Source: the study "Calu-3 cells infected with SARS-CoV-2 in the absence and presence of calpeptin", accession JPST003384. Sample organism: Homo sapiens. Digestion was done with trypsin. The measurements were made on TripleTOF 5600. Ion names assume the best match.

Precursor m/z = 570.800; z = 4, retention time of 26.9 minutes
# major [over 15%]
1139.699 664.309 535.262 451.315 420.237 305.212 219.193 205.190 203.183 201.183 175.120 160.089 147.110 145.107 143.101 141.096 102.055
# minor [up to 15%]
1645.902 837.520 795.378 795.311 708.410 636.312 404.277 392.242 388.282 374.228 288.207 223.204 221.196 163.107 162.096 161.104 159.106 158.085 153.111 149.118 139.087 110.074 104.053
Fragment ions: 102.055 Imm-E; 104.053 Imm-M; 305.212 tag ion; 392.242 a1; 420.237 b1; 451.315 y1; 535.262 b2; 636.312 a3; 664.309 b3; 708.410 y3
Candidates, best first:
1. (+304.21)-DDEMETDK(+304.21)QEK(+304.21) | 0.99
Modifications: an iTRAQ 8-plex tag on the N-terminus, an iTRAQ 8-plex tag on K8 and an iTRAQ 8-plex tag on K11; Calculated monoisotopic mass: 2279.1719 Da; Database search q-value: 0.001; From protein: Proteasome activator complex subunit 2 (PSME2, Q9UL46); Position in protein: 75-85; Organism: Homo sapiens; Precursor neutral mass: 2279.171 Da; Order not fixed by the main ion series: M4-K8, Q9-E10